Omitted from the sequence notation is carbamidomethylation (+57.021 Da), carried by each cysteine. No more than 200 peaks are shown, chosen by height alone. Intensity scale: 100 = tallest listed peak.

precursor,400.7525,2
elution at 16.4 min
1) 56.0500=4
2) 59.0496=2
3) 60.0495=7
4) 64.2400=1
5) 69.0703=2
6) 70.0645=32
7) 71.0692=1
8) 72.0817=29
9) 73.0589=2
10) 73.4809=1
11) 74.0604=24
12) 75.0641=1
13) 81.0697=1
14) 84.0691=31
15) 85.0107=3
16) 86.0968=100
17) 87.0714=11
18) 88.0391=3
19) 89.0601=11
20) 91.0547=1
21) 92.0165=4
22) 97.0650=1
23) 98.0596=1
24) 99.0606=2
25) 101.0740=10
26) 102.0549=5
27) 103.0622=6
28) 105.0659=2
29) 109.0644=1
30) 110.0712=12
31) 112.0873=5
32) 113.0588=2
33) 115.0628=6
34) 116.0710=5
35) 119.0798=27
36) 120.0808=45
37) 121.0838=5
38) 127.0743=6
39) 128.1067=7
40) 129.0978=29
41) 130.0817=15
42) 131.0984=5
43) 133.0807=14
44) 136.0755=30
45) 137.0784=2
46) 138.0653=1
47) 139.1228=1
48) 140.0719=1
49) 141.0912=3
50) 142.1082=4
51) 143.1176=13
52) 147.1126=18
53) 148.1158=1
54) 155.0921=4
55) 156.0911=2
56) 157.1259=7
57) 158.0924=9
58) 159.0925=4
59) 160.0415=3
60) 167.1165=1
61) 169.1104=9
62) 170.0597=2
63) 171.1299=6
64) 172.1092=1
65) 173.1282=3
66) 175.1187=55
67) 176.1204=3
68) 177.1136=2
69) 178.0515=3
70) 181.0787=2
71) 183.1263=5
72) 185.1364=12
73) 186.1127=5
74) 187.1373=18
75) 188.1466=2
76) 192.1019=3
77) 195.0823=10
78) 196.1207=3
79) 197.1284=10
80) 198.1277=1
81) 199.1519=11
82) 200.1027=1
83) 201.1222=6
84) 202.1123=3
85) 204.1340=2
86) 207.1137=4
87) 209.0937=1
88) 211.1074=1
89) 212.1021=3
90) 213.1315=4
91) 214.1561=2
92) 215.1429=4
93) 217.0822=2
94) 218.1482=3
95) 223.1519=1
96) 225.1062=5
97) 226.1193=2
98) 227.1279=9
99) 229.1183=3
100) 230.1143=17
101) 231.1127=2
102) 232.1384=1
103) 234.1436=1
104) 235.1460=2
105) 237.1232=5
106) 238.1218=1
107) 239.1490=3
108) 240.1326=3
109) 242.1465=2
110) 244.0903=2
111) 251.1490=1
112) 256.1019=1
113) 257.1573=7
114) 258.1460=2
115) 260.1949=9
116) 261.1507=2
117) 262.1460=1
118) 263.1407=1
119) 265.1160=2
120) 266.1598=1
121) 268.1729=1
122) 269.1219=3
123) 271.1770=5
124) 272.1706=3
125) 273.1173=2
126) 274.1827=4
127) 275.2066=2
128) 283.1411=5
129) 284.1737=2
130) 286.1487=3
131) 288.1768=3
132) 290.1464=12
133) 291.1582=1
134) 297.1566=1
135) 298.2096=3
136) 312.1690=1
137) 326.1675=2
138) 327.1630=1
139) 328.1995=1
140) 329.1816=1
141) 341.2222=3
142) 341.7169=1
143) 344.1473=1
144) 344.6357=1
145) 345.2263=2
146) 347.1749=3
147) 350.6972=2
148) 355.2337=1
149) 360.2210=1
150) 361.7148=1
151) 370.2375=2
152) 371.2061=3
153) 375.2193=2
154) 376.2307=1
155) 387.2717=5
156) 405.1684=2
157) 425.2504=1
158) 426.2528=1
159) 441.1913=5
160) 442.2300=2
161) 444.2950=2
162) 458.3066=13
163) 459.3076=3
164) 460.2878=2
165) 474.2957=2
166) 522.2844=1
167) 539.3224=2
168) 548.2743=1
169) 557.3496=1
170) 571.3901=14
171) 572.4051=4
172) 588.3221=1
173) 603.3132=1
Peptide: TQIAIVR (prob. 99%)
Chemical formula: C35H65N11O10 | Intensity explained: 29% | From protein: Exportin-5 (Xpo5, Q924C1) | Neutral mass: 799.490 Da | Order taken from the database: T1-Q2
Fragment annotation: 175.1187 y1, 274.1827 y2, 387.2717 y3, 458.3066 y4, 571.3901 y5, 230.1143 b2, 158.0924 y1-NH3, 257.1573 y2-NH3, 370.2375 y3-NH3, 341.7169 y6-NH3^2+, 212.1021 b2-H2O, 326.1675 b3-NH3, 74.0604 a1, 298.2096 int(IAI), 72.0817 immonium V, 86.0968 immonium L/I, 112.0873 immonium R-NH3, 75.0641 a1 iso1, 176.1204 y1 iso1, 459.3076 y4 iso1

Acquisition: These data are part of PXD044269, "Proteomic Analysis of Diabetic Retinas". Species of origin: Mus musculus. The proteins underwent trypsin digestion. Run on LTQ Orbitrap Velos.